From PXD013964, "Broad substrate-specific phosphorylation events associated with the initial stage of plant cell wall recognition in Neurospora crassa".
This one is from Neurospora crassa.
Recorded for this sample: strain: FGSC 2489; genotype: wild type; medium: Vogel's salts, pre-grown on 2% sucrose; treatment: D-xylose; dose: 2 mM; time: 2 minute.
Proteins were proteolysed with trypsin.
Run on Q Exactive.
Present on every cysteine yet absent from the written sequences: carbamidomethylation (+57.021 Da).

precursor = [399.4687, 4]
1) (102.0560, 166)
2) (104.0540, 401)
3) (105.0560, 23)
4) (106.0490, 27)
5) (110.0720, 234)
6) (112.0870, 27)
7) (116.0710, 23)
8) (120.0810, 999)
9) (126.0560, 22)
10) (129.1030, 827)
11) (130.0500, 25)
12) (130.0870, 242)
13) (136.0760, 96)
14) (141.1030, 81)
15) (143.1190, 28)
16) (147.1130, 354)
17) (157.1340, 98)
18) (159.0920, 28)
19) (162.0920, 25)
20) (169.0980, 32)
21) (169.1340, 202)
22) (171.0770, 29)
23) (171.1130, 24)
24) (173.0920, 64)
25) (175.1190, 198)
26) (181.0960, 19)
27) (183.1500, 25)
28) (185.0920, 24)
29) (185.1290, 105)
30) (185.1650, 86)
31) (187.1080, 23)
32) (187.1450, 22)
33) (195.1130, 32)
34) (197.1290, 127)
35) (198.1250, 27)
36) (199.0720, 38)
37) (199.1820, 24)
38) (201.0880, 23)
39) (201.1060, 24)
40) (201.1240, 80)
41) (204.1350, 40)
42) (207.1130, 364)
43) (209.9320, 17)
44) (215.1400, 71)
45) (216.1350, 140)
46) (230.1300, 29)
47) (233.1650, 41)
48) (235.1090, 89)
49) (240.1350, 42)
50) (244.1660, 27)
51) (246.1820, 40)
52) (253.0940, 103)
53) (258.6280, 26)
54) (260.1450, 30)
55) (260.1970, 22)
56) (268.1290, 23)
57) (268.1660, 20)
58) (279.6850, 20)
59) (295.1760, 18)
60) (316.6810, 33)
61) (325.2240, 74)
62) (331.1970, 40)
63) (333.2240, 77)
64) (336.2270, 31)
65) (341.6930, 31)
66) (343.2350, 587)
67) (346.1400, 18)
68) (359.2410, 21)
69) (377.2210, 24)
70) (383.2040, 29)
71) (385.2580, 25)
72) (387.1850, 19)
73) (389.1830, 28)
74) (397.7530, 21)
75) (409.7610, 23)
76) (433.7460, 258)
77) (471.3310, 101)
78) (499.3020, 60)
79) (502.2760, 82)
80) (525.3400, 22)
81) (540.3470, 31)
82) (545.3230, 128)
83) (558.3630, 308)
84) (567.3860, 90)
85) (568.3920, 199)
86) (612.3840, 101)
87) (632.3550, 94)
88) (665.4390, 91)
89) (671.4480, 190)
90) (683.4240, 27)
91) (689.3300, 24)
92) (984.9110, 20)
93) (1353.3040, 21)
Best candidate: MKETAESFLSKPVK [near certain, 99%]
Formula: C71H119N17O22S
Theoretical neutral mass: 1593.8436 Da
Error: +1.3 ppm
Explained intensity: 49%
Cleavages seen: 9 of 13
Protein: Iron-sulfur cluster biogenesis chaperone, mitochondrial (hsp70-5, Q7RVX2)
Position in protein: 166-179
Measured neutral mass: 1593.846 Da
Peak assignments: 120.0810 is imm(F), 129.1030 is y(1)-H2O, 343.2350 is y(3), 104.0540 is imm(M), 147.1130 is y(1), 558.3630 is y(5), 130.0870 is y(1)-NH3, 671.4480 is y(6), 102.0560 is imm(E), 471.3310 is y(4), 325.2240 is y(3)-H2O, 246.1820 is y(2), 336.2270 is y(6)^2, 540.3470 is y(5)-H2O, 260.1450 is b(2), 389.1830 is b(3), 409.7610 is y(7)^2, 105.0560 is imm(M) isotope, 279.6850 is y(5)^2